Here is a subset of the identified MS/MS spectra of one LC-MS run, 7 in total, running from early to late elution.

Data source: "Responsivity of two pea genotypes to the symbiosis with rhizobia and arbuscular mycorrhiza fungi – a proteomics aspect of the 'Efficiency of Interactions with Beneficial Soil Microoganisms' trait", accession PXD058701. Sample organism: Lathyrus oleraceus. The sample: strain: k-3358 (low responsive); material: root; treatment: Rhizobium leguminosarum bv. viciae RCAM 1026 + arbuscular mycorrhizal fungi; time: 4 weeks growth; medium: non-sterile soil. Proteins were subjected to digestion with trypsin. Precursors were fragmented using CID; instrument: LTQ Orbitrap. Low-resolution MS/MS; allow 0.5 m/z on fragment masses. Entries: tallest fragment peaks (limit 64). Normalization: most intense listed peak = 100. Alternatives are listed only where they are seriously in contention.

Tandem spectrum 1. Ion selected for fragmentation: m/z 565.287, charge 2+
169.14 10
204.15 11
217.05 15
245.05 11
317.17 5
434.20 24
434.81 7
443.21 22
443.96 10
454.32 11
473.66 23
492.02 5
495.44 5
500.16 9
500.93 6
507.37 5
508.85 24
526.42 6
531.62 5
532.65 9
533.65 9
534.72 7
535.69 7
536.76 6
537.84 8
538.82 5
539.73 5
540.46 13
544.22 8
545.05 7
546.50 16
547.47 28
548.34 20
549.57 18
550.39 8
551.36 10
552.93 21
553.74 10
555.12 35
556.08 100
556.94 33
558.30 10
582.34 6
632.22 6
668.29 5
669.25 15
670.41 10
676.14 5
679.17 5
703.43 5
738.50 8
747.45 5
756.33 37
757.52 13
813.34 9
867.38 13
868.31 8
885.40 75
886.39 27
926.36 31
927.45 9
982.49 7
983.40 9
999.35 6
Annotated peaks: 204.15 y2 | 317.17 y3 | 454.32 y4 | 582.34 y5 | 669.25 y6 | 756.33 y7 | 885.40 y8 | 508.85 y9^2+ | 245.05 b2 | 676.14 b6 | 813.34 b7 | 926.36 b8 | 983.40 b9 | 867.38 y8-18 | 999.35 y9-17 | 217.05 a2 | 443.21 b4-18 or y8^2+ | 556.08 precursor-18^2+ | 757.52 y7 iso1 | 868.31 y8-18 iso1 | 886.39 y8 iso1 | 927.45 b8 iso1
Suggested sequence: LMESSQHIGK
Assignment confidence: 0.99
Explained intensity: 50% | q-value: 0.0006

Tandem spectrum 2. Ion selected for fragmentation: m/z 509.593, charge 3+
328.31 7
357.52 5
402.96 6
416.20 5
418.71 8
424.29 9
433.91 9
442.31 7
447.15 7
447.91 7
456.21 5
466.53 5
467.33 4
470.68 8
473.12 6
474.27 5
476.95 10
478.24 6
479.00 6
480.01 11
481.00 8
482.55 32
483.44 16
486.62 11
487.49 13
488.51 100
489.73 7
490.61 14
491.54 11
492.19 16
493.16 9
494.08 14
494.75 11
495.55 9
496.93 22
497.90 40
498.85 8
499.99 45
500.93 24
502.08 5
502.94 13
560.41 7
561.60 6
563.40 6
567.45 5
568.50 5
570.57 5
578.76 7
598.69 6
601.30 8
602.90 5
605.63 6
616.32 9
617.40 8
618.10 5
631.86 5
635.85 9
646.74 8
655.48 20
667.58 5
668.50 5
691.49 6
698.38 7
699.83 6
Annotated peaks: 487.49 y4 | 616.32 y5 | 418.71 y7^2+ | 646.74 y11^2+
Suggested sequence: SM(+15.99)RENGGYEVIKK
Assignment confidence: 0.90
Explained intensity: 5% | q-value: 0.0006

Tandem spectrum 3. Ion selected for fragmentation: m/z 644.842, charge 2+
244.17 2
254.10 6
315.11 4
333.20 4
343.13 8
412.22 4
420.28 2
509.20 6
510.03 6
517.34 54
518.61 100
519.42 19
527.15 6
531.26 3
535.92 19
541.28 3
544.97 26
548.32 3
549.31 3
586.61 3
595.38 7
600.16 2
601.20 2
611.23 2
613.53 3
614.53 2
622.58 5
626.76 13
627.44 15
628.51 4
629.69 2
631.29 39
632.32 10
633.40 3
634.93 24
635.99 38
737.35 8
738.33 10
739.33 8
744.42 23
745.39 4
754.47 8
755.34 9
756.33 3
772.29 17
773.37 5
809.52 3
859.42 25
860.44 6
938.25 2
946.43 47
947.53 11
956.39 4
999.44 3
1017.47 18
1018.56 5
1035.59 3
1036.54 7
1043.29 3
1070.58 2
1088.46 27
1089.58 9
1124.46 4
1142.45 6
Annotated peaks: 333.20 y3 | 420.28 y4 | 517.34 y5 | 631.29 y6 | 744.42 y7 | 859.42 y8 | 946.43 y9 | 1017.47 y10 | 509.20 y10^2+ | 1088.46 y11 | 544.97 y11^2+ | 595.38 y12^2+ | 343.13 b4 | 772.29 b8 | 956.39 b10 | 1142.45 b12 | 999.44 y10-18 | 1070.58 y11-18 | 535.92 y11-18^2+ | 254.10 b3-18 | 412.22 b5-18 | 527.15 b6-18 | 755.34 b8-17 | 1124.46 b12-18 | 244.17 a3 | 635.99 precursor-18^2+ | 632.32 y6 iso1 | 745.39 y7 iso1 | 756.33 b8-17 iso1 | 773.37 b8 iso1 | 860.44 y8 iso1 | 947.53 y9 iso1 | 1018.56 y10 iso1 | 1089.58 y11 iso1
Suggested sequence: VTAASDLNPSSVK
Assignment confidence: 0.99
Explained intensity: 62% | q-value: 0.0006

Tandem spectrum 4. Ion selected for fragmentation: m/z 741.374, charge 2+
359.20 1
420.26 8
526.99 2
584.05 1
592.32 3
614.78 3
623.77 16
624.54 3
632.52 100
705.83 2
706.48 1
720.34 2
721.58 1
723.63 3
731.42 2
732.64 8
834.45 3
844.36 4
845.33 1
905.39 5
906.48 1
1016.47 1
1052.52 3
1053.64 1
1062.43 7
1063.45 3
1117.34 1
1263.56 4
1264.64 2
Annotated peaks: 420.26 y4 | 592.32 y6 | 720.34 y7 | 834.45 y8 | 905.39 y9 | 1052.52 y10 | 1263.56 y12 | 632.52 y12^2+ | 705.83 y13^2+ | 1062.43 b10 | 623.77 y12-18^2+ or y12-17^2+ | 906.48 y9 iso1 | 1053.64 y10 iso1 | 1063.45 b10 iso1 | 1264.64 y12 iso1
Suggested sequence: AFPNFANKGDTATK
Assignment confidence: 0.99
Explained intensity: 83% | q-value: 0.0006

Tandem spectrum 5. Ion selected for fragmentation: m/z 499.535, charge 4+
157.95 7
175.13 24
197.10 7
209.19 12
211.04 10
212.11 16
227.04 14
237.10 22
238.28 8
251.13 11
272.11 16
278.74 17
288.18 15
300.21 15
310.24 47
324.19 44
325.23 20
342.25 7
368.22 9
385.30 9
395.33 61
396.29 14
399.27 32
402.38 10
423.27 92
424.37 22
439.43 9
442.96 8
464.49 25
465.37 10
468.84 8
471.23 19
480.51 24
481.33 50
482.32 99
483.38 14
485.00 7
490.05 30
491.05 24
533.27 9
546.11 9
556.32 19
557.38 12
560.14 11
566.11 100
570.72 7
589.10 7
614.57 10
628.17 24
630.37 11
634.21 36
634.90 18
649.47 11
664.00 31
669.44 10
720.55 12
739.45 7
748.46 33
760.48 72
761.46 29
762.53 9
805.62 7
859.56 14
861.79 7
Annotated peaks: 556.32 y5 | 278.74 y5^2+ | 669.44 y6 | 748.46 y13^2+ | 566.11 y15^3+ | 300.21 b2 | 399.27 b3 | 614.57 b10^2+ | 664.00 b11^2+ | 720.55 b12^2+ | 739.45 y13-18^2+ | 482.32 b4-18 | 272.11 a2 | 483.38 b4-18 iso1
Suggested sequence: LWVTENHPHLVLPALQK
Assignment confidence: 0.99
Explained intensity: 30% | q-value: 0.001

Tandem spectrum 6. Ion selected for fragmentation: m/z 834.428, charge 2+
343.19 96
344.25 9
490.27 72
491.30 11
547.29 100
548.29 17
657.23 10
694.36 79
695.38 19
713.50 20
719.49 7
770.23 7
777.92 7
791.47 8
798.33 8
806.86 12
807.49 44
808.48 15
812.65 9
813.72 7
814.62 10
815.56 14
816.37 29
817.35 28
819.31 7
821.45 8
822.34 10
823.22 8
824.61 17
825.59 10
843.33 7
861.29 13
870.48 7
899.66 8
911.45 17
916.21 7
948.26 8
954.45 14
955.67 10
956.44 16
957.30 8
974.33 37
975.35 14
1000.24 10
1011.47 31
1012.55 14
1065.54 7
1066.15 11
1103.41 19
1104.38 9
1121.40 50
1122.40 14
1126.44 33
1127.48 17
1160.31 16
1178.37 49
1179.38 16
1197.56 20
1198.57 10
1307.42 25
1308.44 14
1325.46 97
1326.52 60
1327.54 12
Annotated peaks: 343.19 y3 | 490.27 y4 | 547.29 y5 | 694.36 y6 | 807.49 y7 | 954.45 y8 | 1011.47 y9 | 1126.44 y10 | 1197.56 y11 | 713.50 y13^2+ | 770.23 y14^2+ | 657.23 b6 | 861.29 b8 | 974.33 b9 | 1121.40 b10 | 1178.37 b11 | 1325.46 b12 | 843.33 b8-18 | 956.44 b9-18 | 1103.41 b10-18 | 1307.42 b12-18 | 491.30 y4 iso1 | 548.29 y5 iso1 | 695.38 y6 iso1 | 808.48 y7 iso1 | 957.30 b9-18 iso1 | 975.35 b9 iso1 | 1012.55 y9 iso1 | 1104.38 b10-18 iso1 | 1122.40 b10 iso1 | 1127.48 y10 iso1 | 1179.38 b11 iso1 | 1198.57 y11 iso1 | 1308.44 b12-18 iso1
Suggested sequence: ELVEADGFLFGFPAR
Assignment confidence: 0.99
Explained intensity: 73% | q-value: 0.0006

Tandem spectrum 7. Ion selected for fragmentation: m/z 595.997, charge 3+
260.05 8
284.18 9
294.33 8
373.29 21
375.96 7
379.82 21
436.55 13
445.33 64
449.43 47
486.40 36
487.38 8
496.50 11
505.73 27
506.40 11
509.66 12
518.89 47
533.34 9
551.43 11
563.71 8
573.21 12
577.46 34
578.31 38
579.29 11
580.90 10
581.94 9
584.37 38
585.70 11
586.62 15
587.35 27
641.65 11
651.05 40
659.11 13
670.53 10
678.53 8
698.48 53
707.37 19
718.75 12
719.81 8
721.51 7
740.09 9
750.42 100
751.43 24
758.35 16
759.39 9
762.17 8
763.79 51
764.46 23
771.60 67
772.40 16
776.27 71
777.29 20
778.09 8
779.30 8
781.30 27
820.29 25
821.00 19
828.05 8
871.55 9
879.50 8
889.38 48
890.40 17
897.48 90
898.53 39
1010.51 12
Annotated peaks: 260.05 y2 | 373.29 y3 | 486.40 y4 | 587.35 y5 | 294.33 y5^2+ | 750.42 y6 | 375.96 y6^2+ | 897.48 y7 | 449.43 y7^2+ | 1010.51 y8 | 505.73 y8^2+ | 776.27 b7 | 889.38 b8 | 445.33 b8^2+ | 518.89 b9^2+ | 651.05 b11^2+ | 707.37 b12^2+ | 763.79 b13^2+ | 879.50 y7-18 | 573.21 b5-17 | 379.82 b7-18^2+ | 698.48 b12-18^2+ | 487.38 y4 iso1 | 751.43 y6 iso1 | 777.29 b7 iso1 | 890.40 b8 iso1 | 898.53 y7 iso1
Suggested sequence: QNPSYSVLFYTIILK
Assignment confidence: 0.99
Explained intensity: 62% | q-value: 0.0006